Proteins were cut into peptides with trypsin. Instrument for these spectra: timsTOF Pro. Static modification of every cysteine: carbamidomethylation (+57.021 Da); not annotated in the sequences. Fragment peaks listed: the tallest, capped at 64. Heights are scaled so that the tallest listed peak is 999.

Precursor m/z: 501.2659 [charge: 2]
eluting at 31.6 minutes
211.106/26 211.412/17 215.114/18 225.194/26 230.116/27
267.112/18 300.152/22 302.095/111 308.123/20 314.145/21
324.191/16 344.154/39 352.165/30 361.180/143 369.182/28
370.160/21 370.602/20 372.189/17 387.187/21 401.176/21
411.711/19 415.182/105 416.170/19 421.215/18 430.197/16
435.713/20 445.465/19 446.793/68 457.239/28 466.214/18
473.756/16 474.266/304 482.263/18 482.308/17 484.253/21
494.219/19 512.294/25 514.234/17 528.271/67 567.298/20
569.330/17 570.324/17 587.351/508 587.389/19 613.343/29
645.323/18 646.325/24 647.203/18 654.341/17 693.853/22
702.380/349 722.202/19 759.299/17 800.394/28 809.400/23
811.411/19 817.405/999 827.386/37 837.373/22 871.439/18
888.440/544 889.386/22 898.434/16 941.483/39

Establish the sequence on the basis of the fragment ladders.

The precursor is at m/z 501.2659, its charge is 2+, and its neutral mass is 1000.517 Da.

From a start of water plus a proton (19.018), the y ions read from the C-terminal end:
y? 361.180: +342.162 = a gap that fits R + W (order open)
y? 474.266: +113.086 = L/I
y? 587.351: +113.085 = L/I
y? 702.380: +115.029 = D
y? 817.405: +115.025 = D
y? 888.440: +71.035 = A
From the final y ion to the whole peptide (MH+): 113.08 = L/I

The b-ion series, read from the N-terminus, with a start of 1.007 (one proton):
b? 300.152: +299.145 = a gap that fits L/I + W (order open)
b? 415.182: +115.030 = D
b? 528.271: +113.089 = L/I

So far the sequence reads LADDLL[342.162], with masses in place of the unread parts. L = Leu or Ile.

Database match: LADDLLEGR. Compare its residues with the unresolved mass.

The gap of 342.162 is EGR, calculated 342.165.
Calculated mass 1000.519 Da; observed 1000.517 Da.

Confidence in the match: 0.99
Marked peaks:
| m/z | ion |
|---|---|
| 817.41 | y7 |
| 888.44 | y8 |
| 587.35 | y5 |
| 702.38 | y6 |
| 474.27 | y4 |
| 361.18 | y3 |
| 415.18 | b4 |
| 528.27 | b5 |
| 344.15 | y3-NH3 |
| 457.24 | y4-NH3 |
| 809.40 | b8-H2O |
| 300.15 | b3 |
| 387.19 | a4 |
| 215.11 | y2-NH3 |
| 570.32 | y5-NH3 |